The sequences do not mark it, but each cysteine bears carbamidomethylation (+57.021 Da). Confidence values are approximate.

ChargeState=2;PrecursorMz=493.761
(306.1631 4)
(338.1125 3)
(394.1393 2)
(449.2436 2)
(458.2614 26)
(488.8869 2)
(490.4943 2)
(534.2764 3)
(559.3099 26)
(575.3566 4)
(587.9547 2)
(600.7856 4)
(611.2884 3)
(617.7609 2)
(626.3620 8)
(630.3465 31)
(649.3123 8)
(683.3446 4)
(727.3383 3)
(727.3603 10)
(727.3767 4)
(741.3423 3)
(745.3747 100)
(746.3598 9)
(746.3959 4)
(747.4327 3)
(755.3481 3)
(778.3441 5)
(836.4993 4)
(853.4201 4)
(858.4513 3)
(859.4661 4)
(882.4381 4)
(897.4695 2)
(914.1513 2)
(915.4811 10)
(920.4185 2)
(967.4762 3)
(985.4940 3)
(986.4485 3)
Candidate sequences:
1. AGIDATPDVK | high
Formula: C42H71N11O16 | Calculated mass: 985.5080 Da | Intensity explained: 65% | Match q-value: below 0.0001 | Protein match: OmpH family outer membrane protein (D1631_04805, A0A3M7LE65) | Species: Chryseobacterium nematophagum | Measured neutral mass: 985.507 Da | Order taken from the database: P7-D8, V9-K10
Peak annotations: y4 = 458.2614; y5 = 559.3099; y6 = 630.3465; y7-H2O = 727.3603; b8 = 741.3423; y7 = 745.3747; y8 = 858.4513; y9-H2O = 897.4695; y9 = 915.4811

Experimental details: The sample under study is from Chryseobacterium nematophagum. Recorded for this sample: material: culture supernatant (secreted proteins); time: overnight culture; extract: TCA precipitation. Proteolysis was carried out with trypsin. The measurements were made on timsTOF HT.